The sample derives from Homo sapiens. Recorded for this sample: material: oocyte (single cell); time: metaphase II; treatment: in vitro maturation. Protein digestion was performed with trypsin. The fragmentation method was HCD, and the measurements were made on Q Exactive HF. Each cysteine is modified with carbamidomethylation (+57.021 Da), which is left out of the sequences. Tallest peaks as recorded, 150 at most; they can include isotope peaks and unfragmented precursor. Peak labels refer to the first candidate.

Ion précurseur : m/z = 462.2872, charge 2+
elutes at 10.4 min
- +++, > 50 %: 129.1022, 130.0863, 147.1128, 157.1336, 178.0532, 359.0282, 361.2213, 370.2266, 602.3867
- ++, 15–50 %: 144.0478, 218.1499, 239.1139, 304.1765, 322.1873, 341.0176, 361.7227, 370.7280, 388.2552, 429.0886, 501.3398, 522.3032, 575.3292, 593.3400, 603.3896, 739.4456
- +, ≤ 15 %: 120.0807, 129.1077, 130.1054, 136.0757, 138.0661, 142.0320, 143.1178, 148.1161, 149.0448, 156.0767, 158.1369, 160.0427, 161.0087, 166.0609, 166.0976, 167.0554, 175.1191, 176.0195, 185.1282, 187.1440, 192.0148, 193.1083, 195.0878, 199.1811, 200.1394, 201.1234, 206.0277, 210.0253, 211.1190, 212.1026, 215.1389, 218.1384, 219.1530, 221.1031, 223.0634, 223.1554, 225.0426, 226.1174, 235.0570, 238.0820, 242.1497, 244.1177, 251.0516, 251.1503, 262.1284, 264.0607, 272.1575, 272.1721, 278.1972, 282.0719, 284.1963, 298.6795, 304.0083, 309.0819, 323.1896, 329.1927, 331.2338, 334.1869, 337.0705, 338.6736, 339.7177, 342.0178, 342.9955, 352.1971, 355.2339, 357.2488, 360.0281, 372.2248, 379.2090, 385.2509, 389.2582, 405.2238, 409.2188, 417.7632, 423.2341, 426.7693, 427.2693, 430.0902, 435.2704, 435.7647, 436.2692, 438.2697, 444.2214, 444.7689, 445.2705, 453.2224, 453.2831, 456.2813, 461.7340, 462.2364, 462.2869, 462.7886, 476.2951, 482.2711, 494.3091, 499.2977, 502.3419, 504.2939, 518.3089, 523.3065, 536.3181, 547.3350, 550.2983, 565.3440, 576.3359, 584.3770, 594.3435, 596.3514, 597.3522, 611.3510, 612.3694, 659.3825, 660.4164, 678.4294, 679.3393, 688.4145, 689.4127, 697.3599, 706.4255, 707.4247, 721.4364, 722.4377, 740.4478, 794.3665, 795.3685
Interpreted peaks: 147.11: y1 | 218.15: y2 | 331.23: y3 | 388.26: y4 | 501.34: y5 | 602.39: y6 | 739.45: y7 | 370.23: y7++ | 426.77: y8++ | 185.13: b2 | 322.19: b3 | 423.23: b4 | 536.32: b5 | 593.34: b6 | 706.43: b7 | 129.10: y1-H2O | 130.09: y1-NH3 | 200.14: y2-H2O | 201.12: y2-NH3 | 584.38: y6-H2O | 721.44: y7-H2O | 361.22: y7-H2O++ | 417.76: y8-H2O++ | 304.18: b3-H2O | 405.22: b4-H2O | 518.31: b5-H2O | 575.33: b6-H2O | 688.41: b7-H2O | 157.13: a2 | 565.34: a6 | 678.43: a7 | 453.28: precursor-H2O++ | 462.29: precursor++ | 187.14: int(TL-CO) | 211.12: int(HT-CO) | 215.14: int(TL) | 221.10: int(HT-H2O) | 223.16: int(LH-CO) | 239.11: int(HT) | 242.15: int(GLA) | 251.15: int(LH) | 284.20: int(LGL) | 334.19: int(LHT-H2O) | 352.20: int(LHT) | 355.23: int(LGLA) | 409.22: int(HTLG) | 130.11: y1-H2O iso1 | 148.12: y1 iso1 | 158.14: a2 iso1 | 219.15: y2 iso1 | 323.19: b3 iso1 | 361.72: y7-H2O++ iso1 | 370.73: y7++ iso1 | 389.26: y4 iso1 | 427.27: y8++ iso1 | 462.79: precursor++ iso1 | 502.34: y5 iso1 | 576.34: b6-H2O iso1 | 594.34: b6 iso1 | 603.39: y6 iso1 | 689.41: b7-H2O iso1 | 707.42: b7 iso1 | 722.44: y7-H2O iso1 | 740.45: y7 iso1
Candidates, best first:
1. ALHTLGLAK (99%)
PTMs: none; Theoretical neutral mass: 922.5600 Da; Explained intensity: 60%; Bonds covered: 8 of 8; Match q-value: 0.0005; Observed mass: 922.560 Da